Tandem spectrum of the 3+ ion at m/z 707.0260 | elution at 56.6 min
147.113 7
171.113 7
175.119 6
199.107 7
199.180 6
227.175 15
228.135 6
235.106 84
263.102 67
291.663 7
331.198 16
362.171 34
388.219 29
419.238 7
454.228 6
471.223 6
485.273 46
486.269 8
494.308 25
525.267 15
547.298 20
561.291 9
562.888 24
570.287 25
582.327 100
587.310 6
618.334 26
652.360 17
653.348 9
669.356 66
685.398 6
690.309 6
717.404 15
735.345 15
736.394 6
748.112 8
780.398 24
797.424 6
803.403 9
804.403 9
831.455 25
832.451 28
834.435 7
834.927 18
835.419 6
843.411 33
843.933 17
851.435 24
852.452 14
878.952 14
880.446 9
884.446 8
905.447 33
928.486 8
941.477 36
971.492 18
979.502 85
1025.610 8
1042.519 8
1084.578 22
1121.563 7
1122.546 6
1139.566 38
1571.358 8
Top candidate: DFVAPHLAQPTGSQSPPPGSK as its M+1 isotope
Posterior probability: 90%
Modifications: none | Elemental formula: C94H144N26O30 | Monoisotopic mass: 2117.0542 Da | Protein: FAST kinase domain-containing protein 4 (TBRG4, Q969Z0) | Position in protein: 539-559 | Species: Homo sapiens | Precursor neutral mass: 2118.056 Da (M+1 peak)
Assignments:
| m/z | ion |
|---|---|
| 147.113 | y1 |
| 171.113 | internal VA |
| 199.107 | internal PT |
| 235.106 | a2 |
| 263.102 | b2 |
| 291.663 | y6 2+ |
| 362.171 | b3 |
| 388.219 | y4 |
| 419.238 | internal APHL |
| 485.273 | y5 |
| 547.298 | internal PHLAQ |
| 561.291 | y12-H2O 2+ |
| 570.287 | y12 2+ |
| 582.327 | y6 |
| 669.356 | y7 |
| 780.398 | b7 |
| 797.424 | y8 |
| 834.435 | y17-H2O 2+ |
| 834.927 | y17-NH3 2+ |
| 851.435 | b8 |
| 878.952 | y18 2+ |
| 884.446 | y9 |
| 905.447 | b18-H2O 2+ |
| 928.486 | y19 2+ |
| 941.477 | y10 |
| 979.502 | b9 |
| 1042.519 | y11 |
| 1121.563 | y12-H2O |
| 1122.546 | y12-NH3 |
| 1139.566 | y12 |

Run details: Source organism: Homo sapiens. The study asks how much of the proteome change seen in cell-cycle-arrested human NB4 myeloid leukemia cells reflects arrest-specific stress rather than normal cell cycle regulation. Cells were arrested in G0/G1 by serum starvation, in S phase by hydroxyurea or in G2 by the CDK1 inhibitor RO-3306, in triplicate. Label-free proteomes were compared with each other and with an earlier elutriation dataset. The sample: strain: NB4; material: cells; medium: RPMI-1640; method: label-free nanoLC-MS/MS, Q Exactive, Top10 HCD. Proteolysis: trypsin. Dissociation method: HCD.